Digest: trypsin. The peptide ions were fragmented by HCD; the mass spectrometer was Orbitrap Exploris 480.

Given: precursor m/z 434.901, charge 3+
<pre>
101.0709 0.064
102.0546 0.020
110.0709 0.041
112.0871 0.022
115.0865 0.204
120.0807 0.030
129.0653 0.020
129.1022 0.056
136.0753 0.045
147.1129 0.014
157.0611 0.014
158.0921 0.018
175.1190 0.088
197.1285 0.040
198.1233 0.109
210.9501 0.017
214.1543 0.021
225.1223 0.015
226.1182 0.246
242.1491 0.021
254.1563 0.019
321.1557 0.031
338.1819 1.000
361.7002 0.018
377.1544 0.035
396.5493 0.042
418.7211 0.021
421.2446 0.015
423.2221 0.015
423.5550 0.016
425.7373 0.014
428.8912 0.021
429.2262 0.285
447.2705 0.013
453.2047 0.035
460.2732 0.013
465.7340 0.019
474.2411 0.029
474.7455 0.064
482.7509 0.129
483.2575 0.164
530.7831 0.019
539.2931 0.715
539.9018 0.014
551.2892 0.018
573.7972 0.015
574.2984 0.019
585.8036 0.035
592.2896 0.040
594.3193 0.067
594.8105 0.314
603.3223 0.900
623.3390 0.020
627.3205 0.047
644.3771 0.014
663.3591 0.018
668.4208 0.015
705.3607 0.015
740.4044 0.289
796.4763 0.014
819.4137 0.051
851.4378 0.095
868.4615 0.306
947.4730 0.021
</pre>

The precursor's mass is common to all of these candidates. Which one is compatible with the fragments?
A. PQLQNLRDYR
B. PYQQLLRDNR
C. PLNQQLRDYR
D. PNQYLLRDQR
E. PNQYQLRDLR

A; PQLQNLRDYR.

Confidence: very high
Identified fragments: 101.0709 = Q immonium, 112.0871 = R-NH3 immonium, 136.0753 = Y immonium, 158.0921 = y1-NH3, 175.1190 = y1, 198.1233 = a2, 214.1543 = internal QL-CO, 226.1182 = b2, 242.1491 = internal QL, 321.1557 = y2-NH3, 338.1819 = y2, 361.7002 = y5++, 418.7211 = y6++, 429.2262 = precursor-NH3+++, 453.2047 = y3, 474.2411 = y7-NH3++, 474.7455 = b8-NH3++, 482.7509 = y7++, 483.2575 = b8++, 530.7831 = y8-NH3++, 539.2931 = y8++, 594.3193 = y9-H2O++, 594.8105 = y9-NH3++, 603.3223 = y9++, 705.3607 = y5-NH3, 819.4137 = y6-NH3, 947.4730 = y7-NH3